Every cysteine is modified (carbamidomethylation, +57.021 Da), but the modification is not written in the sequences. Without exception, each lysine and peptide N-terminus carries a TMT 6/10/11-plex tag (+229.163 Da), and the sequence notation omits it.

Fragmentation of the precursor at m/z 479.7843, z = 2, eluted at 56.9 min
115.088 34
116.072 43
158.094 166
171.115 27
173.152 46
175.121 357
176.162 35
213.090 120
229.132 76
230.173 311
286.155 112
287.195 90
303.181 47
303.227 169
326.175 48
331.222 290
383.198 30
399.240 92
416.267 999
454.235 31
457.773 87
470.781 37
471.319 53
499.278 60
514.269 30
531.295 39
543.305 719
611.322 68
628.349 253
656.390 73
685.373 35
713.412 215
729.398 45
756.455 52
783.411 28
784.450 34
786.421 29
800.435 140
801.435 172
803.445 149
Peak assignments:
416.267 → y4
543.305 → b3
175.121 → y1
230.173 → whole tag
331.222 → b1
628.349 → y6
713.412 → b5
303.227 → a1
158.094 → y1-NH3
213.090 → PD internal
286.155 → y3-NH3
399.240 → y4-NH3
229.132 → y2-NH3
656.390 → b4
611.322 → y6-NH3
756.455 → a6
326.175 → PDL internal
303.181 → y3
531.295 → y5
470.781 → precursor-H2O²⁺
784.450 → b6
454.235 → PDLGA internal
383.198 → PDLG internal
514.269 → y5-NH3
171.115 → LG internal
Likeliest peptide: TPDLGAR, firm
Modifications: only the fixed ones | Molecular formula: C38[13C]4H72N11[15N]O13 | Mass error: +9.8 ppm | Matched intensity: 81% | Bonds covered: 6 of 6 | From protein: Cysteine-rich domain-containing protein (Dhaf_3259, B8G1M5) | Taxon: Desulfitobacterium hafniense

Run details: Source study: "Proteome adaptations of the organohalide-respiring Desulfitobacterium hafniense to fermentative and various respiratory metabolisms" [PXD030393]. The sample was taken from Desulfitobacterium hafniense DCB-2. Conditions of this sample: strain: DCB-2; material: cells; extract: OFF-Gel peptide fraction; fraction: 06. Enzymatic digestion was performed using trypsin. The mass spectrometer used was Orbitrap Fusion Lumos, with HCD as the fragmentation method.